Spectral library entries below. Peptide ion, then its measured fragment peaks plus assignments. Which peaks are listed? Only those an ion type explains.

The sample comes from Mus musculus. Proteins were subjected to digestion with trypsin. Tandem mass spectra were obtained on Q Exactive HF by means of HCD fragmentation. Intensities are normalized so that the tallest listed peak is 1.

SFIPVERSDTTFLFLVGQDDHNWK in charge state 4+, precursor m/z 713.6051
110.072 [0.05] [Imm-H], 120.081 [0.69] [Imm-F], 129.102 [0.06] [y1-H2O], 130.086 [0.05] [y1-NH3], 147.113 [0.10] [y1], 207.113 [1.00] [a2],
233.165 [0.12] [FI-CO internal], 235.107 [0.73] [b2], 261.160 [0.12] [FI internal], 333.193 [0.05] [y2], 348.191 [0.07] [b3], 447.238 [0.06] [y3],
500.214 [0.11] [y8^2], 549.752 [0.14] [y9^2], 584.294 [0.11] [y4], 606.293 [0.06] [y10^2], 679.827 [0.06] [y11^2], 684.336 [0.04] [PVERSD internal],
699.315 [0.06] [y5], 814.348 [0.07] [y6], 835.413 [0.11] [y21^3], 942.403 [0.05] [y7], 982.401 [0.07] [y8-NH3], 999.426 [0.52] [y8],
1081.477 [0.04] [y9-NH3], 1098.496 [0.31] [y9], 1211.586 [0.10] [y10], 1358.648 [0.07] [y11]
Match confidence: almost certain, 99%